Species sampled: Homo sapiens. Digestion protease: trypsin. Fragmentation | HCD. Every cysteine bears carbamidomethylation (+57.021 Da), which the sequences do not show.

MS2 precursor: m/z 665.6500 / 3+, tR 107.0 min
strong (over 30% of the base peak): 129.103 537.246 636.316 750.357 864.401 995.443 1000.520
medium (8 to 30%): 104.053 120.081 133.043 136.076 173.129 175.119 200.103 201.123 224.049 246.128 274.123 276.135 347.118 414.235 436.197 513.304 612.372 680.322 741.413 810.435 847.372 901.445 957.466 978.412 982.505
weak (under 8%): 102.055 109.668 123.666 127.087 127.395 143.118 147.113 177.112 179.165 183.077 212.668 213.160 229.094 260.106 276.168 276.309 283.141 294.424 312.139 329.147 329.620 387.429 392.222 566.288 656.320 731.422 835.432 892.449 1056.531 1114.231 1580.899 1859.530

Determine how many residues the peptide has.
It contains 17 residues.

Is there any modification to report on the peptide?
Negative.

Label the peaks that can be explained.
m/z 175.12: y_1
m/z 276.17: y_2
m/z 436.20: y_3
m/z 537.25: y_4
m/z 636.32: y_5
m/z 750.36: y_6
m/z 864.40: y_7
m/z 995.44: y_8
m/z 414.24: b_4
m/z 513.30: b_5
m/z 612.37: b_6
m/z 741.41: b_7
m/z 901.45: b_8
m/z 1000.52: b_9
m/z 680.32: b_12^2
m/z 847.37: y_7-17
m/z 978.41: y_8-17
m/z 283.14: b_3-18
m/z 982.51: b_9-18
m/z 173.13: internal VT-28
m/z 201.12: internal VT
m/z 213.16: internal LV
m/z 229.09: internal NN
m/z 260.11: internal CV
m/z 102.06: imm E
m/z 104.05: imm M
m/z 133.04: imm C(cam)

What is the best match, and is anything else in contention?
1) DGKLVVECVMNNVTCTR - 0.90